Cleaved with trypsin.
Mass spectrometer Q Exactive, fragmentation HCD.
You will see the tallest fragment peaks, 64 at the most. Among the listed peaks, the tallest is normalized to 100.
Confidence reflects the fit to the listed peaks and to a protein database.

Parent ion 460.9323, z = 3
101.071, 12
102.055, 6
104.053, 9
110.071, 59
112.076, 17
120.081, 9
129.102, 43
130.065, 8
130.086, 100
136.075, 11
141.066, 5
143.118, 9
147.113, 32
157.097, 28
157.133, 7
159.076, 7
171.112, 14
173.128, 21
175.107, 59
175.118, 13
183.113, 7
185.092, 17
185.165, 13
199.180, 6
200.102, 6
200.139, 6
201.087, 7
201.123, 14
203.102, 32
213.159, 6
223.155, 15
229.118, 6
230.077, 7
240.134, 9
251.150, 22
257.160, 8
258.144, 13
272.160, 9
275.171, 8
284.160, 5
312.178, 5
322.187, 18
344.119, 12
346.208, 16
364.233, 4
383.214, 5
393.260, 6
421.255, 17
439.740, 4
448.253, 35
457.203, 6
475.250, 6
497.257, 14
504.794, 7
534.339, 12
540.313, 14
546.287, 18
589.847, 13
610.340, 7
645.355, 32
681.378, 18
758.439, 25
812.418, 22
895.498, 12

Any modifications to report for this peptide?
No, none to report.

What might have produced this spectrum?
* TTVALHVIAEAQK [confident]

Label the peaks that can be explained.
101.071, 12 [Imm-Q]
102.055, 6 [Imm-E]
104.053, 9 [unassigned]
110.071, 59 [Imm-H]
112.076, 17 [unassigned]
120.081, 9 [unassigned]
129.102, 43 [y1-H2O]
130.065, 8 [unassigned]
130.086, 100 [y1-NH3]
136.075, 11 [unassigned]
141.066, 5 [unassigned]
143.118, 9 [int. VA-CO]
147.113, 32 [y1]
157.097, 28 [unassigned]
157.133, 7 [unassigned]
159.076, 7 [unassigned]
171.112, 14 [int. VA]
173.128, 21 [int. TV-CO]
175.107, 59 [a2]
175.118, 13 [unassigned]
183.113, 7 [int. TV-H2O]
185.092, 17 [b2-H2O]
185.165, 13 [int. VI-CO]
199.180, 6 [unassigned]
200.102, 6 [int. AQ]
200.139, 6 [unassigned]
201.087, 7 [int. AE]
201.123, 14 [int. TV]
203.102, 32 [b2]
213.159, 6 [int. VI]
223.155, 15 [int. LH-CO]
229.118, 6 [unassigned]
230.077, 7 [unassigned]
240.134, 9 [unassigned]
251.150, 22 [int. LH]
257.160, 8 [y2-H2O]
258.144, 13 [y2-NH3]
272.160, 9 [int. TVA]
275.171, 8 [y2]
284.160, 5 [b3-H2O]
312.178, 5 [b6++]
322.187, 18 [int. ALH]
344.119, 12 [unassigned]
346.208, 16 [y3]
364.233, 4 [unassigned]
383.214, 5 [unassigned]
393.260, 6 [unassigned]
421.255, 17 [int. VALH]
439.740, 4 [y8-NH3++]
448.253, 35 [y8++]
457.203, 6 [unassigned]
475.250, 6 [y4]
497.257, 14 [unassigned]
504.794, 7 [y9++]
534.339, 12 [unassigned]
540.313, 14 [y10++]
546.287, 18 [y5]
589.847, 13 [y11++]
610.340, 7 [unassigned]
645.355, 32 [unassigned]
681.378, 18 [unassigned]
758.439, 25 [y7]
812.418, 22 [unassigned]
895.498, 12 [y8]

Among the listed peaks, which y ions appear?
y1, y2, y3, y4, y5, y7, y8, y9, y10 and y11.